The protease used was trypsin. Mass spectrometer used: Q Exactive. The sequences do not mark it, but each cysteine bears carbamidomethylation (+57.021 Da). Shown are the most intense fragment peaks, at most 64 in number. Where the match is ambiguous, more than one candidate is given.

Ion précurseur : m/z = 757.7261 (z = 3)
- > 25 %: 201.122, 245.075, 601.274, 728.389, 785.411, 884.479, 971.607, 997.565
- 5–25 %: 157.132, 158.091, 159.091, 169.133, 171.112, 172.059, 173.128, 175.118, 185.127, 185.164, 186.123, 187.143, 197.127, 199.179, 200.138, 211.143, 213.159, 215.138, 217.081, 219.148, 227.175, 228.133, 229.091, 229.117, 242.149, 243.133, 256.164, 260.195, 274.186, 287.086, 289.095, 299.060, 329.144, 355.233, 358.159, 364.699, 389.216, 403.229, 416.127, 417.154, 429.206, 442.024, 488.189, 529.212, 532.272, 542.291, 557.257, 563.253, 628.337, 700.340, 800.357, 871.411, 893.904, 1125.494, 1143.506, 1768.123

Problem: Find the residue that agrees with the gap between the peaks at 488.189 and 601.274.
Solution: Taking the difference yields 113.085, in agreement with leucine or isoleucine (L/I), residue mass 113.084.

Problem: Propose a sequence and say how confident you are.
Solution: AGCQAIVDTGTSLIVGPVEEVR (prob. 0.99)

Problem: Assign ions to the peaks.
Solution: {"int(AI-CO)": 157.132, "y1-NH3": 158.091, "int(PV-CO)": 169.133, "int(SL-CO)": 173.128, "y1": 175.118, "int(AI)": 185.127, "int(IV-CO)": 185.164, "int(PV)": 197.127, "int(LI-CO)": 199.179, "int(SL)": 201.122, "int(IV)": 213.159, "int(DT)": 217.081, "int(LI)": 227.175, "int(VE)": 229.117, "y2": 274.186, "b3": 289.095, "int(VEE)": 358.159, "y6^2": 364.699, "y3": 403.229, "b4": 417.154, "b5": 488.189, "y4": 532.272, "b6": 601.274, "b7": 700.340, "y6": 728.389, "y7": 785.411, "y8": 884.479, "y9": 997.565, "b12-H2O": 1143.506}

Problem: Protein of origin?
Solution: Cathepsin D-like (napsa, A0A671WI31), residues 275 to 296.

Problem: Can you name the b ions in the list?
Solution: b3, b4, b5, b6 and b7.